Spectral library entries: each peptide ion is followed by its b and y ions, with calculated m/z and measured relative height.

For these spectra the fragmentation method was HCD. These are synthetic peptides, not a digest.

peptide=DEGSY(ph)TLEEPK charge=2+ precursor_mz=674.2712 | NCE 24
147.113 3 y1+
244.166 37 y2+
245.077 44 b2+
302.098 14 b3+
373.208 16 y3+
389.130 8 b4+
502.251 12 y4+
523.726 9 y8++
552.236 100 y9++
615.335 11 y5+
616.758 7 y10++
632.160 3 b5+
716.383 22 y6+
733.208 2 b6+
846.292 2 b7+
959.412 29 y7+
975.334 5 b8+
1046.444 20 y8+
1103.466 74 y9+

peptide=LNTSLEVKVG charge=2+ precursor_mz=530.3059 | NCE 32
175.108 26 y2+
228.134 100 b2+
303.203 72 y3+
322.703 3 y6++
329.182 21 b3+
402.271 40 y4+
416.214 6 b4+
416.742 1 y8++
531.314 34 y5+
644.398 34 y6+
731.430 39 y7+
832.477 57 y8+
885.504 1 b8+
946.520 29 y9+

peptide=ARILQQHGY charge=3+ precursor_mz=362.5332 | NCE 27
182.081 5 y1+
228.146 76 b2+
239.103 4 y2+
341.230 100 b3+
376.162 34 y3+
424.248 2 b7++
454.314 43 b4+
504.220 9 y4+
507.778 3 y8++
582.372 4 b5+
632.279 6 y5+
710.431 4 b6+

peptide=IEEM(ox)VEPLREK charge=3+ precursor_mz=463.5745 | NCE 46
147.113 5 y1+
243.134 29 b2+
276.155 6 y2+
321.700 3 y5++
372.177 18 b3+
432.257 14 y3+
519.212 2 b4+
545.341 16 y4+
642.393 100 y5+
771.436 15 y6+
870.504 14 y7+

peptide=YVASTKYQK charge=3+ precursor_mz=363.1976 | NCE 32
147.113 91 y1+
263.139 17 b2+
275.171 25 y2+
325.679 7 b6++
334.192 21 y5++
377.708 54 y6++
413.227 33 y7++
421.208 8 b4+
438.235 100 y3+
566.330 83 y4+
650.351 17 b6+
667.377 48 y5+
754.409 77 y6+
825.446 55 y7+